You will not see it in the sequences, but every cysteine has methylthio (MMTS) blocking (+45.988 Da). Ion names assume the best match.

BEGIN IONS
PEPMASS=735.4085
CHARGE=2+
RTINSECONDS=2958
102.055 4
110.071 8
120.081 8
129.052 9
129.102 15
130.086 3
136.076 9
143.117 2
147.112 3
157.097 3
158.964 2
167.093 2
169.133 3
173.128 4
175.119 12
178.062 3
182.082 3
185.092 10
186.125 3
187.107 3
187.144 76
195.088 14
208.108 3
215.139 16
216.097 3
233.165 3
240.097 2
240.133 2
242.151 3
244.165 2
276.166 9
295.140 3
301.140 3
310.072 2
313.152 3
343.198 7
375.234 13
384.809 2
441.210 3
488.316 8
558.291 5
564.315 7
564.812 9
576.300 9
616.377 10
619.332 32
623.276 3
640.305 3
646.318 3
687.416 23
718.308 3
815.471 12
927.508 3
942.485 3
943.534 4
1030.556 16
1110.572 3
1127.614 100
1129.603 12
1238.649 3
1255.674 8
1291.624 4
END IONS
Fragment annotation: {"157.097": "internal PS-CO", "175.119": "y1", "185.092": "internal PS", "187.144": "a2", "215.139": "b2", "216.097": "internal SQ", "242.151": "internal IQ", "276.166": "y2", "295.140": "internal QPS-H2O", "313.152": "internal QPS", "343.198": "b3", "375.234": "y3", "441.210": "internal QPSQ", "488.316": "y4", "564.315": "y10^2", "564.812": "y10^2 iso1", "616.377": "y5", "619.332": "y11-H2O^2", "640.305": "internal PSQQAQ", "687.416": "y6", "815.471": "y7", "943.534": "y8", "1030.556": "y9", "1127.614": "y10", "1238.649": "y11-NH3", "1255.674": "y11"}
Peptide: TIQPSQQAQIVTR, very high
Chemical formula: C62H108N20O21; Calculated monoisotopic mass: 1468.7998 Da; Mass error: +1.8 ppm; Share of listed intensity explained: 70%; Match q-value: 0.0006; Source protein: TOX high mobility group box family member 4 (TOX4, O94842); Residues: 409-421; Organism: Homo sapiens; Peptide ends: one end was not made by the enzyme

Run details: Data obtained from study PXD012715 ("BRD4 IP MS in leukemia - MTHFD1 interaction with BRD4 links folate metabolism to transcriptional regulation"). Organism of origin: Homo sapiens. Conditions of this sample: material: nuclear extract of leukemia cells; extract: BRD4 immunopurification, on-bead digest. The digestion used trypsin. Acquired on Q Exactive with HCD.